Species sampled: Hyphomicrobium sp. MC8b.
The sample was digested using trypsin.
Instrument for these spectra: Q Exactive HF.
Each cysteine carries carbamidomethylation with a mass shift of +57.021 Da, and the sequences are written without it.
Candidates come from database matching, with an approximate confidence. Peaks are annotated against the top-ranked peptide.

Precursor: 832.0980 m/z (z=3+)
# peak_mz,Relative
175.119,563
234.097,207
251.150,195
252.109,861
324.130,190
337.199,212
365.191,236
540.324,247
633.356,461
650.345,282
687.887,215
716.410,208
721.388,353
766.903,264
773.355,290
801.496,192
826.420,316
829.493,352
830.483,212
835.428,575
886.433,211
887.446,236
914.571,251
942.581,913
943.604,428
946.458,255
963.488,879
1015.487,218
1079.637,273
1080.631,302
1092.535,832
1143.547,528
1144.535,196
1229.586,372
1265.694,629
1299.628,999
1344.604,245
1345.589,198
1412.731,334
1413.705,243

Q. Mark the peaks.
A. 175.119 [y1 +R], 650.345 [y6], 721.388 [y7 +A], 835.428 [y8 +N], 963.488 [y9 +Q], 1092.535 [y10 +E], 1229.586 [y11 +H], 1344.604 [y12 +D], 716.410 [b6], 829.493 [b7 +I], 942.581 [b8 +L], 1079.637 [b9 +H], 540.324 [b9^2], 1265.694 [b11 +AD], 633.356 [b11^2], 887.446 [b15^2], 946.458 [y9-NH3], 801.496 [a7], 826.420 [prec-NH3^3], 251.150 [int(LH)], 324.130 [int(HAD)], 1080.631 [b9+i]

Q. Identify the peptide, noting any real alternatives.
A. ALDRIFILHADHEQNASTSTVR
Probability: 0.99

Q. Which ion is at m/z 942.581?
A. The signal at m/z 942.581 corresponds to b8, namely the first 8 residues (ALDRIFIL), charge 1+.

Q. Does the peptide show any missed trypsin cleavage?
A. 1 missed: after R4.

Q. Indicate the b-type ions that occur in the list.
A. b6, b7, b8, b9, b11 and b15.

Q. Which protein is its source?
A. Citrate synthase (SAMN04488557_2030, A0A1I7NFV2, Hyphomicrobium facile), residues 229 to 250 (other genes whose proteins hold it: 1).